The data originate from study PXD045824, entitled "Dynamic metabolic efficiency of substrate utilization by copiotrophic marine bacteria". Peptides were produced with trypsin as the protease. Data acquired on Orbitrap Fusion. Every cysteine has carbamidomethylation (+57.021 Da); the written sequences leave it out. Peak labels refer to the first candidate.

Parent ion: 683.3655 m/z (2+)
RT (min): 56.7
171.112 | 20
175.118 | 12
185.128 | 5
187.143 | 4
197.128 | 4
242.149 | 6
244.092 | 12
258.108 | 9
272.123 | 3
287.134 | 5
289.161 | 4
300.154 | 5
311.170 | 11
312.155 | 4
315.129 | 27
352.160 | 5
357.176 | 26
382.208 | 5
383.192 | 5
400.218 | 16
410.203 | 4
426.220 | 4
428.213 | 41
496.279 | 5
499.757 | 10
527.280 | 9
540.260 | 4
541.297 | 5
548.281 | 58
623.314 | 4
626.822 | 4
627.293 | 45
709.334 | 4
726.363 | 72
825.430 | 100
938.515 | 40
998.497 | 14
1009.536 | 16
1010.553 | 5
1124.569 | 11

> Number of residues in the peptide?
14 amino acid residues.

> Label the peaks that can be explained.
171.112 b2, 175.118 y1, 185.128 AI internal, 242.149 b3, 244.092 GAD internal, 258.108 ADA internal, 289.161 y3, 300.154 DAI internal, 315.129 GADA internal, 357.176 b4, 400.218 a5, 410.203 b5-H2O, 426.220 y4, 428.213 b5, 496.279 y10-H2O^2, 540.260 y5, 541.297 b6, 626.822 y13^2, 627.293 y6, 709.334 y7-NH3, 726.363 y7, 825.430 y8, 938.515 y9, 1124.569 y11

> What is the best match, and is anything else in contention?
LGADAIVVSNHGGR
Match confidence: 99%

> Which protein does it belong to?
L-lactate dehydrogenase, putative (SPO0813, Q5LV89, Ruegeria pomeroyi), residues 266 to 279.

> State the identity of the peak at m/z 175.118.
That peak, m/z 175.118, is y1: the last residue (R), charge 1+.

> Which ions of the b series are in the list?
b2, b3, b4, b5 and b6.